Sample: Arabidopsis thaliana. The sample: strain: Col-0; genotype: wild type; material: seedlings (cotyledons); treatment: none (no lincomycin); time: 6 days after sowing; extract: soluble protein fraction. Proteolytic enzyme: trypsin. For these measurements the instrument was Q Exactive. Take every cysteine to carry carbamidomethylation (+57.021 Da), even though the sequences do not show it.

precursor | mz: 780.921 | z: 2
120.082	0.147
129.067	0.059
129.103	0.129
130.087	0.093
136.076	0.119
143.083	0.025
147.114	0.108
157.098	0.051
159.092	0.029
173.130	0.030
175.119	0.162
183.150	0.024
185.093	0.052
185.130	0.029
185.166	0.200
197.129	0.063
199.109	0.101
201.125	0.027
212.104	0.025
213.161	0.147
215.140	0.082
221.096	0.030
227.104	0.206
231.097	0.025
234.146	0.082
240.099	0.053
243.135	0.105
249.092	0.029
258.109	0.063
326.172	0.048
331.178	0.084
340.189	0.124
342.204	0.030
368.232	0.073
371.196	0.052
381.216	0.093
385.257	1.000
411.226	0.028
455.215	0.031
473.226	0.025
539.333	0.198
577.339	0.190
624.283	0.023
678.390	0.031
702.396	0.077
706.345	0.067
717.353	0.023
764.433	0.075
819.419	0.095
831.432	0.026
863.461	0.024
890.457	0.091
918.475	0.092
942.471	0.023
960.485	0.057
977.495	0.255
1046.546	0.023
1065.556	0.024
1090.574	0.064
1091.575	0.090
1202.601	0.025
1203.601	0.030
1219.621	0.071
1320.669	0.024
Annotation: y1 +K (147.114) | y2 +S (234.146) | y3 +F (381.216) | y5 +PV (577.339) | y6 +T (678.390) | y8 +GQ (863.461) | y10 +LS[Formyl] (1091.575) | y11 +Q (1219.621) | b2 +VL (213.161) | b3 +E (342.204) | y1-H2O (129.103) | y1-NH3 (130.087) | y9-H2O (960.485) | y11-NH3 (1202.601) | a2 (185.166) | LEQ internal (371.196) | Imm-F (120.082) | y11-NH3 iso1 (1203.601)
Peptide call: VLEQLS[Formyl]GQTPVFSK
Estimated confidence: 90%
Monoisotopic mass: 1559.8195 Da
Order not fixed by the main ion series: V1-L2, L5-S6, G7-Q8, P10-V11